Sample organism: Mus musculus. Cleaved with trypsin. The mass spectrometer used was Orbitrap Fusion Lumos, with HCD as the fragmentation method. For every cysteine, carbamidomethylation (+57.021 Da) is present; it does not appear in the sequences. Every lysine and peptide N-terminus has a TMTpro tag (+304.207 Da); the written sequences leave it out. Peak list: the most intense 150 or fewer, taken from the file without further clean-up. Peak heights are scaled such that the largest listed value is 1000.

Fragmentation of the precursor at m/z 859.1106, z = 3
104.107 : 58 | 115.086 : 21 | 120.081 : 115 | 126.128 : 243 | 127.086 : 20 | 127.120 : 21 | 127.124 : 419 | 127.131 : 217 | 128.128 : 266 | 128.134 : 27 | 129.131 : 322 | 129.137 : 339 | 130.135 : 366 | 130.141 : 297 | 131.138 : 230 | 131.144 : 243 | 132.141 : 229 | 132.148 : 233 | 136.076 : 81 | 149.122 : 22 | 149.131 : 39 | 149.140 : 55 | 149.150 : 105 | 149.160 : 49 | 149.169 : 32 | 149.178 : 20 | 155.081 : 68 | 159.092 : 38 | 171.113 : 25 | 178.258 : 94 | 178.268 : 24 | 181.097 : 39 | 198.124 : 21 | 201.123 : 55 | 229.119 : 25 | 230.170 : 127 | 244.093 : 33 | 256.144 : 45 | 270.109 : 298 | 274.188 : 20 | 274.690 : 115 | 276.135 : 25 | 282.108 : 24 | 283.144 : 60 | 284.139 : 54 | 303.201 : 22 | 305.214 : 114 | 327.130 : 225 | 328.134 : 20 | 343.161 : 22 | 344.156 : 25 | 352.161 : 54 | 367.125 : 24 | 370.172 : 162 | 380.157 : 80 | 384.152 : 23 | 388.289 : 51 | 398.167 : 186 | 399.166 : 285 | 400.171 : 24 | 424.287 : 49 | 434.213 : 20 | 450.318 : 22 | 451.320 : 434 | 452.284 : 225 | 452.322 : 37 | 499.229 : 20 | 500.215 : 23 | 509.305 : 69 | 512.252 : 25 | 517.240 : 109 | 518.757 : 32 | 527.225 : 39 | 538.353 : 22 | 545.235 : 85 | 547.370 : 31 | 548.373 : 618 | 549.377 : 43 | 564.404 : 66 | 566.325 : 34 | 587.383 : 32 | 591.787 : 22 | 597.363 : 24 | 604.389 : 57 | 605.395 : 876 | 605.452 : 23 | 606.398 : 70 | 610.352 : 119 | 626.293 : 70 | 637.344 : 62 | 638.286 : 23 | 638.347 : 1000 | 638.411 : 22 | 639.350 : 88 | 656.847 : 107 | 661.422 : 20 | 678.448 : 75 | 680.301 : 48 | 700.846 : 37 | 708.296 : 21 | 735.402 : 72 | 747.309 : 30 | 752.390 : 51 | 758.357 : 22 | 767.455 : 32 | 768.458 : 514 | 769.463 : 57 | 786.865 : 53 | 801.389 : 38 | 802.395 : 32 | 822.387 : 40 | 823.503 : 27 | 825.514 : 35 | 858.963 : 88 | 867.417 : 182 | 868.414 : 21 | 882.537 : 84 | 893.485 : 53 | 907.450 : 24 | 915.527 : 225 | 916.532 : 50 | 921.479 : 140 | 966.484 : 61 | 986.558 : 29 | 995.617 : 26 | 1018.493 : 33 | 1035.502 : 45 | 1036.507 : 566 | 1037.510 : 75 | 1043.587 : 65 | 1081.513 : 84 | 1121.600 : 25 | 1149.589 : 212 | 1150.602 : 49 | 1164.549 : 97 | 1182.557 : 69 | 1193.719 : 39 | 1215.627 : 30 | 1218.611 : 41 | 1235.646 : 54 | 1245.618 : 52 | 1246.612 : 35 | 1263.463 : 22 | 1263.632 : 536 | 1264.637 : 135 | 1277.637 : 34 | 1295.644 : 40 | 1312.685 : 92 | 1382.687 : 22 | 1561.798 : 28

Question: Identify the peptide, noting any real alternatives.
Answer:
1) FGEPWDLNPGDGAFYGPK [very strong]

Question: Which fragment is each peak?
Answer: y(1) = 451.320, y(2) = 548.373, y(2)(2+) = 274.690, y(3) = 605.395, y(3)(2+) = 303.201, y(4) = 768.458, y(5) = 915.527, y(6) = 986.558, y(7) = 1043.587, y(9) = 1215.627, y(10) = 1312.685, y(10)(2+) = 656.847, b(1) = 452.284, b(2) = 509.305, b(3) = 638.347, b(4) = 735.402, b(5) = 921.479, b(6) = 1036.507, b(7) = 1149.589, b(8) = 1263.632, y(3)-H2O = 587.383, b(6)-H2O = 1018.493, b(8)-H2O = 1245.618, a(1) = 424.287, a(3) = 610.352, a(5) = 893.485, a(7) = 1121.600, a(8) = 1235.646, int PG-CO = 127.086, int PG = 155.081, int DL-CO = 201.123, int DL = 229.119, int DGA = 244.093, int PW-CO = 256.144, int PGD = 270.109, int GAF = 276.135, int PW = 284.139, int PGDG = 327.130, int DLN = 343.161, int NPGD = 384.152, int PGDGA = 398.167, int PWD = 399.166, int PWDL = 512.252, int PGDGAF = 545.235, int PWDLN = 626.293, imm(F) = 120.081, imm(Y) = 136.076, imm(W) = 159.092, whole tag = 305.214, reporter = 126.128, reporter = 127.120, reporter = 127.124, reporter = 127.131, reporter = 128.128, reporter = 128.134, reporter = 129.131, reporter = 129.137, reporter = 130.135, reporter = 130.141, reporter = 131.138, reporter = 131.144, reporter = 132.141, reporter = 132.148, int PGDG iso1 = 328.134, int PWD iso1 = 400.171, y(1) iso1 = 452.322, y(2) iso1 = 549.377, y(3) iso1 = 606.398, b(3) iso1 = 639.350, y(4) iso1 = 769.463, y(5) iso1 = 916.532, b(6) iso1 = 1037.510, b(7) iso1 = 1150.602, b(8)-H2O iso1 = 1246.612, b(8) iso1 = 1264.637
Probably mixed in: FNGEDVDTISPTLGFNIK [z=3] - y(2) = 564.404, b(2) = 566.325, y(3) = 678.448, b(4) = 752.390, y(4) = 825.514, b(5) = 867.417, y(5) = 882.537, b(6) = 966.484, y(6) = 995.617, b(7) = 1081.513, b(8) = 1182.557, y(8) = 1193.719, b(9) = 1295.644